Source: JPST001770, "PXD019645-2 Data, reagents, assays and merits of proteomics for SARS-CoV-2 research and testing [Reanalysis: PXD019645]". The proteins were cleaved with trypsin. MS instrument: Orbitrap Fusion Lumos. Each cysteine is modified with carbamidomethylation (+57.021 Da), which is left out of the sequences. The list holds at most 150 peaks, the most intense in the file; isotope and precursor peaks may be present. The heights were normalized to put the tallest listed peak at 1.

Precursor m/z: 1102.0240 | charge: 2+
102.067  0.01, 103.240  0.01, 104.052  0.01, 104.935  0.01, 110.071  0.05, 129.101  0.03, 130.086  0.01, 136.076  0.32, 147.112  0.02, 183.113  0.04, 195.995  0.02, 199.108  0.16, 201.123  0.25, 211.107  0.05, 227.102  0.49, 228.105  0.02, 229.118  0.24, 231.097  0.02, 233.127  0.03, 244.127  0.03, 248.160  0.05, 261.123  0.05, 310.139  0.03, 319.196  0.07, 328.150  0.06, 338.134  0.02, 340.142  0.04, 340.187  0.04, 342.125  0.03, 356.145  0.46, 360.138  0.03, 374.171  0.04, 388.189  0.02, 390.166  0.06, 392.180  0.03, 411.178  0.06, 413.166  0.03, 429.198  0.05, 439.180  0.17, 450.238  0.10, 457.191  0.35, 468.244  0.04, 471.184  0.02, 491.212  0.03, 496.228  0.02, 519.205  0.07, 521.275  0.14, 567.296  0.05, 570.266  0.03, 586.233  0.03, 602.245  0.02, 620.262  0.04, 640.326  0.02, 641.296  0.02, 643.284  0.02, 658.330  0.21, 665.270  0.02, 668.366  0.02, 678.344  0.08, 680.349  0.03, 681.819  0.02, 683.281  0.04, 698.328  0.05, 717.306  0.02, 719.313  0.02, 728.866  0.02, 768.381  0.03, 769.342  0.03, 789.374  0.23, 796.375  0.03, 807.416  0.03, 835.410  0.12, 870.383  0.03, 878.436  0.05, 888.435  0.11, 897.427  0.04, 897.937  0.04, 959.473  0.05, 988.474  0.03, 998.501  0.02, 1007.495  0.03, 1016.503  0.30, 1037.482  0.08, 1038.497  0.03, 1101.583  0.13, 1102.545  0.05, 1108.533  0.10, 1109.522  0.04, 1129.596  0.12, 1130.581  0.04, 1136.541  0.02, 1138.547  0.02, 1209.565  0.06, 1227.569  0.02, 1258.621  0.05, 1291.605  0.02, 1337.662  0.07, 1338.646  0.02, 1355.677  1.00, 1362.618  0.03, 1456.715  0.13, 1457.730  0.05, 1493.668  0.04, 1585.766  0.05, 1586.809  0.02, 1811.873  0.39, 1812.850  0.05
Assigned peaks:
104.052,M immonium
110.071,H immonium
129.101,y1-H2O+
130.086,y1-NH3+
136.076,Y immonium
147.112,y1+
199.108,int TP
201.123,a2+
211.107,b2-H2O+
227.102,int PE
228.105,int PE 13C
229.118,b2+
231.097,int ET
233.127,int YP-CO
248.160,y2+
261.123,int YP
310.139,int ETP-H2O
319.196,y3+
328.150,int ETP
338.134,int PEE-H2O
340.142,int MHA
340.187,int PEL
356.145,int PEE
360.138,int EET
374.171,b3-H2O+
390.166,int YPE
392.180,b3+
411.178,int HAMA
450.238,y4+
457.191,int PEET
468.244,int PELGA
471.184,int MHAM
519.205,int YPEE
521.275,y5+
640.326,y6-H2O+
641.296,y6-NH3+
658.330,y6+
678.344,y13++
683.281,int PEETPE
728.866,y14++
789.374,y7+
888.435,y8+
897.427,y17-H2O++
959.473,y9+
998.501,y10-H2O+
1016.503,y10+
1037.482,y19++
1129.596,y11+
1258.621,y12+
1337.662,y13-H2O+
1338.646,y13-NH3+
1355.677,y13+
1456.715,y14+
1457.730,y14+ 13C
1585.766,y15+
1811.873,y17+
Possible identities:
  EVYPEETPELGAVMHAMATK: 99%
Formula: C96H151N23O32S2
Monoisotopic mass: 2202.0337 Da
Intensity explained: 77%
Bonds covered: 18 of 19
Order not fixed by the main ion series: P4-E5